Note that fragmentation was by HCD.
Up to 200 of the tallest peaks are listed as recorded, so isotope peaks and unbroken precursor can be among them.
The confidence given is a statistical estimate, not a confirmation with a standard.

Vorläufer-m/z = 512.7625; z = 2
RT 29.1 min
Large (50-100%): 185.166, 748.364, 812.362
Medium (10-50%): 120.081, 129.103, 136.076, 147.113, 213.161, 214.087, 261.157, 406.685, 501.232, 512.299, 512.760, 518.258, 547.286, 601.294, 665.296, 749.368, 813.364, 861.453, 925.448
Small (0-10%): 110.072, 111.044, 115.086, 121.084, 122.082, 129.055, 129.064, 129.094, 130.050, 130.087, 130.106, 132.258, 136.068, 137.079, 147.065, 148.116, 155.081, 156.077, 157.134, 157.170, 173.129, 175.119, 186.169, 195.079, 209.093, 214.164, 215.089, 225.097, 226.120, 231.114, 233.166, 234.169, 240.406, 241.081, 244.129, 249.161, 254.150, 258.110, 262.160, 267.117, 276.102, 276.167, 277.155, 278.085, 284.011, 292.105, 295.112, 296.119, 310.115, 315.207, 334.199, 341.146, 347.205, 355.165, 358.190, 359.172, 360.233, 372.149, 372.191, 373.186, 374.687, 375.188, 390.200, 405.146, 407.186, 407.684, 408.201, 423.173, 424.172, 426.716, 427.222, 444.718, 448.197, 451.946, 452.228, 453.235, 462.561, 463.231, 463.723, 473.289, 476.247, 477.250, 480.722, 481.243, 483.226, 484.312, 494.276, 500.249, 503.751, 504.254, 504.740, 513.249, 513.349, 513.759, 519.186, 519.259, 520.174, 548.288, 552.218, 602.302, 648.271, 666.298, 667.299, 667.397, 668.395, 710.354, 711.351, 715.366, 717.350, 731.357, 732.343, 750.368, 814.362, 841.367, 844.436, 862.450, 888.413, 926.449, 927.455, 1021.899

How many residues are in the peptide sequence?
It contains 8 residues.

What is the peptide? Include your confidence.
VLFM[Oxidation]QENK (prob. 99%)

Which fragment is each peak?
  120.08 immonium F
  121.08 immonium F 13C
  129.10 y1-H2O
  130.09 y1-NH3
  130.11 y1-H2O 13C
  147.11 y1
  148.12 y1 13C
  185.17 a2
  186.17 a2 13C
  213.16 b2
  214.16 b2 13C
  244.13 y2-NH3
  258.11 int. QE
  261.16 y2
  262.16 y2 13C
  267.12 int. FM[Oxidation]-CO
  276.10 int. M[Oxidation]Q
  295.11 int. FM[Oxidation]
  360.23 b3
  372.19 y3-H2O
  374.69 y6-CH4SO^2+
  375.19 y6-CH4SO^2+ 13C
  390.20 y3
  405.15 int. M[Oxidation]QE
  406.69 y6^2+
  407.19 y6^2+ 13C
  407.68 y6^2+ 13C2
  423.17 int. FM[Oxidation]Q
  424.17 int. FM[Oxidation]Q 13C
  463.23 y7^2+
  500.25 y4-H2O
  501.23 y4-NH3
  503.75 precursor-H2O^2+
  504.25 precursor-NH3^2+
  512.76 precursor^2+
  518.26 y4
  519.19 int. M[Oxidation]QEN
  519.26 y4 13C
  552.22 int. FM[Oxidation]QE
  601.29 y5-CH4SO
  602.30 y5-CH4SO 13C
  648.27 y5-NH3
  665.30 y5
  666.30 y5 13C
  667.30 y5 13C2
  748.36 y6-CH4SO
  749.37 y6-CH4SO 13C
  750.37 y6-CH4SO 13C2
  812.36 y6
  813.36 y6 13C
  814.36 y6 13C2
  861.45 y7-CH4SO
  862.45 y7-CH4SO 13C
  925.45 y7
  926.45 y7 13C
  927.46 y7 13C2

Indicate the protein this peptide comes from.
Intraflagellar transport protein 70B (IFT70B, Q8N4P2), residues 467 to 474; it is shared, with other genes numbering 1.

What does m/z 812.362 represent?
The identity of the m/z 812.362 peak is y6: the last 6 residues (FMQENK), charge 1+.

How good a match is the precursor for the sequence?
Error in ppm: +4.4 (calculated m/z 512.7602).